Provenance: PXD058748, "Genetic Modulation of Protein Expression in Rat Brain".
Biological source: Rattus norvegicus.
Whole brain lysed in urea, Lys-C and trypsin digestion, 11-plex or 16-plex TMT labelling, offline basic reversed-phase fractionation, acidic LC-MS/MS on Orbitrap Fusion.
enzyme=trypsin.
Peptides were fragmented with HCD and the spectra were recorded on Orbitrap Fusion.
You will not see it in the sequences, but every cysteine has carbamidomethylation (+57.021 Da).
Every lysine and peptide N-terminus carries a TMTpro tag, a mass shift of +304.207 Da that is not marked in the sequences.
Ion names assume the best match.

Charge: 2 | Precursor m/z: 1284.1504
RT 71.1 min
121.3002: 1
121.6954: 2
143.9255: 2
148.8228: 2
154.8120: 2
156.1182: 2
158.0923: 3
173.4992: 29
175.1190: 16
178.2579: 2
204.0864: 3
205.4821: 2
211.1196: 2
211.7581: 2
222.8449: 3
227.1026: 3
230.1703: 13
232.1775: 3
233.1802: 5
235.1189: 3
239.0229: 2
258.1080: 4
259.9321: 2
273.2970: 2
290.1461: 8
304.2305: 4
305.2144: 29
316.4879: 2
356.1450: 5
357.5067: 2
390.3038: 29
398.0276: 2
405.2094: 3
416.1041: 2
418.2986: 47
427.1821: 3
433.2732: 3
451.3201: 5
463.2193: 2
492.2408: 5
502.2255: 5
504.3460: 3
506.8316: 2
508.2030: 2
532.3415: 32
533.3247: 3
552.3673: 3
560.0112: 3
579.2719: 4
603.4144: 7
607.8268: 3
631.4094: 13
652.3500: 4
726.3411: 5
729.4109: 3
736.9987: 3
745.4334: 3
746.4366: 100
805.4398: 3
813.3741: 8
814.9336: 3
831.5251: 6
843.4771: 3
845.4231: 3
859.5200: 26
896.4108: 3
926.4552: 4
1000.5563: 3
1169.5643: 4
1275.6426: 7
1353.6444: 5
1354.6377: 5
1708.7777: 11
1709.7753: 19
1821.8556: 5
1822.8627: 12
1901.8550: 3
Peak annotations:
158.0923 → y1-NH3
175.1190 → y1
227.1026 → int PE
305.2144 → intact tag
356.1450 → int PEE
390.3038 → a1
405.2094 → y3
418.2986 → b1
427.1821 → int PEEA
492.2408 → y4
504.3460 → a2
532.3415 → b2
579.2719 → y5
603.4144 → a3
631.4094 → b3
726.3411 → y6
729.4109 → b4-NH3
746.4366 → b4
813.3741 → y7
831.5251 → a5
859.5200 → b5
926.4552 → y8
1275.6426 → precursor-NH3²⁺
1353.6444 → y12
1354.6377 → y12+i
1708.7777 → y15
1709.7753 → y15+i
1821.8556 → y16
Rank 1: INVDIPEEANQNLSFSSTER
Chance of being right: 99%
Modified residues: only the fixed ones
Mass error: +1.0 ppm
Bond coverage: 13 of 19
Neutral mass: 2566.286 Da
Stretches of unproven order: P6-E8, A9-N12, T18-E19